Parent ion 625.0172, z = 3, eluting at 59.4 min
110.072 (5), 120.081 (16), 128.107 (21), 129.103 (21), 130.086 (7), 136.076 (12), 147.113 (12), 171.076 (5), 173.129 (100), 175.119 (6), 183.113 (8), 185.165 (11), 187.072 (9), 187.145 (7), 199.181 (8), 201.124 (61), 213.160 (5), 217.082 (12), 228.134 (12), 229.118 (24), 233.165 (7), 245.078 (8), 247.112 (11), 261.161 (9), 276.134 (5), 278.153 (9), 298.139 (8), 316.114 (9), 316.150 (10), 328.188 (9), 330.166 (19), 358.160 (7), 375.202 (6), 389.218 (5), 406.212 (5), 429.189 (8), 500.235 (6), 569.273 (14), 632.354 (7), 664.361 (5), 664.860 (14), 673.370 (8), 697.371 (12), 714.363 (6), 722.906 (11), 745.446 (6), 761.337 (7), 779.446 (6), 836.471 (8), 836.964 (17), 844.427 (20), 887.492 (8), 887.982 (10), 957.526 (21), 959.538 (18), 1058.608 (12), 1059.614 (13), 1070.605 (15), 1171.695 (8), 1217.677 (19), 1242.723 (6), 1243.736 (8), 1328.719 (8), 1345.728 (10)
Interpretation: VTDLVQFLLFKYQMK
Estimated confidence: 99%
Runners-up: none in contention
Mods: none | Elemental formula: C90H141N19O22S | Error: +4.2 ppm | Intensity explained: 70% | Cleavages seen: 13 of 14 | Organism: Homo sapiens | Measured neutral mass: 1872.030 Da | Order not shown by the fragments: L9-F10
Assigned peaks:
y1	147.113
y2	278.153
y3	406.212
y4	569.273
y5	697.371
y7	957.526
y8	1070.605
y9	1217.677
y10	1345.728
y10 2+	673.370
y11 2+	722.906
y12 2+	779.446
y13 2+	836.964
y14 2+	887.492
b2	201.124
b3	316.150
y1-H2O	129.103
y1-NH3	130.086
y10-NH3	1328.719
y10-NH3 2+	664.860
b2-H2O	183.113
b3-H2O	298.139
a2	173.129
int(LV-CO)	185.165
int(LV)	213.160
int(TD)	217.082
int(VQ)	228.134
int(DL)	229.118
int(FL-CO)	233.165
int(FL)	261.161
int(QF)	276.134
int(DLV)	328.188
int(TDL)	330.166
int(VQF)	375.202
int(QFL)	389.218
immonium F	120.081
immonium Y	136.076

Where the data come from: Sample from Homo sapiens. Protease used: trypsin. Fragmentation type: HCD.